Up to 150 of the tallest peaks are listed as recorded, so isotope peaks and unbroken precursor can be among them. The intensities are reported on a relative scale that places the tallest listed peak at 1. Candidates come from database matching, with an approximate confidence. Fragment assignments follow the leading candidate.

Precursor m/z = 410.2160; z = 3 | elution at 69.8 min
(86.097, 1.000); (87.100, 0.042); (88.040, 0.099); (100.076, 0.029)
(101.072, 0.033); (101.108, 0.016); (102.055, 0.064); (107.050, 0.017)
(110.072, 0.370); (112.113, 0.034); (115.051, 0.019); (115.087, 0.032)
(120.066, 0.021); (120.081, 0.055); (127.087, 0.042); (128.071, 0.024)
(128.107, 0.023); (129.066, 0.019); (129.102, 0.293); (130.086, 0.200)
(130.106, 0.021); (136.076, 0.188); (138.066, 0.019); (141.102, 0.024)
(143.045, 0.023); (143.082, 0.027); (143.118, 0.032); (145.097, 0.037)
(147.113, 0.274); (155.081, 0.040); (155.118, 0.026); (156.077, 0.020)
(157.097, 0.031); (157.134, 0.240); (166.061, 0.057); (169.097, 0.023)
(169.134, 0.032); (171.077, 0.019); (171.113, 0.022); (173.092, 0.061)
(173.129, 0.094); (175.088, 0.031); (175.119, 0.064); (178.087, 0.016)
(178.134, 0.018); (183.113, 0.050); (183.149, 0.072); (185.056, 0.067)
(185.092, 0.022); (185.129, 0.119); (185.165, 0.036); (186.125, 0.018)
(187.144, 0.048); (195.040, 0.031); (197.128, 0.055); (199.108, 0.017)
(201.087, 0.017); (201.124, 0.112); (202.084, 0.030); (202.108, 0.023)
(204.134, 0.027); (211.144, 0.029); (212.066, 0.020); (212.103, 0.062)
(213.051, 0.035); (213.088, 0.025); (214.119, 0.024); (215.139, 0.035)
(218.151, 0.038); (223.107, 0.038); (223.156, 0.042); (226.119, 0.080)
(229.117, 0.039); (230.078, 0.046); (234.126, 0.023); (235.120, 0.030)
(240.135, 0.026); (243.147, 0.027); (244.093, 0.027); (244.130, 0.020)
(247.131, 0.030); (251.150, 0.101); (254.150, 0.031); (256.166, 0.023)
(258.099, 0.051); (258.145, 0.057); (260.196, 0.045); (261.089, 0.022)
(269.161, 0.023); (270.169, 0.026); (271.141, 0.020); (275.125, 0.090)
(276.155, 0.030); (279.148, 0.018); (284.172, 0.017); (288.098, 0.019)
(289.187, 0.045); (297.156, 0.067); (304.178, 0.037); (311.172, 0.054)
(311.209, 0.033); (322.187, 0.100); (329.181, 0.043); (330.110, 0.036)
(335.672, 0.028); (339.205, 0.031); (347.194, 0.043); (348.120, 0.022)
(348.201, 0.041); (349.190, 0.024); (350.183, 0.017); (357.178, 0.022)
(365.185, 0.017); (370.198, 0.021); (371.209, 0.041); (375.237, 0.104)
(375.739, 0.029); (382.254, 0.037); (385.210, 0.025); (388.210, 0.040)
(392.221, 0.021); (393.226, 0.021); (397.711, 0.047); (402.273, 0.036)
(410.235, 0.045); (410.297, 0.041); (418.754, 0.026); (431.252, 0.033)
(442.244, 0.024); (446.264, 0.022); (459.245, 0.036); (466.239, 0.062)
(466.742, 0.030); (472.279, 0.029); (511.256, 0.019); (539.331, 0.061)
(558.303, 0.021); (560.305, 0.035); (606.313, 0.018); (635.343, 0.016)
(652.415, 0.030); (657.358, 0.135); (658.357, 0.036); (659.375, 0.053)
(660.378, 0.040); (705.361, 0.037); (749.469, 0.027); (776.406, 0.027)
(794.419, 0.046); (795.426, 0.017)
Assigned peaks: imm. L/I 86.097, imm. L/I isotope 87.100, a1 88.040, imm. K 101.108, imm. H 110.072, internal-AA-CO 115.087, y1-H2O 129.102, y1-NH3 130.086, y1-H2O isotope 130.106, imm. Y 136.076, internal-AA 143.082, y3++ 145.097, y1 147.113, internal-SP-CO 157.097, internal-IA-CO 157.134, internal-PL-CO 183.149, internal-SP 185.092, internal-IA 185.129, y2-NH3 201.124, a2 202.084, internal-PL 211.144, b2-H2O 212.066, b2-NH3 213.051, y2 218.151, internal-LH-CO 223.156, b2 230.078, internal-LH 251.150, internal-IAA 256.166, y5++ 270.169, y3 289.187, internal-HIA 322.187, internal-PLH 348.201, y7++ 375.237, y7++ isotope 375.739, internal-HIAA 393.226, y4 402.273, y8++ 418.754, y5 539.331, y6 652.415, y7 749.469
Possible peptides:
1) DNYSPLHIAAK (confidence 99%)
Calculated monoisotopic mass: 1227.6248 Da; Bonds covered: 9 of 10; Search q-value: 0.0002; Protein match: AO13 ankyrin (unc-44, Q17343); Protein's organism: Caenorhabditis elegans; Measured neutral mass: 1227.626 Da

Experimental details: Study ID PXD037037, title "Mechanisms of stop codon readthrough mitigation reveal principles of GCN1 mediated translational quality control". Species in the dataset: Caenorhabditis elegans and Homo sapiens. The protein sample was treated with trypsin for digestion. For these measurements the instrument was Q Exactive HF and fragmentation was done by HCD.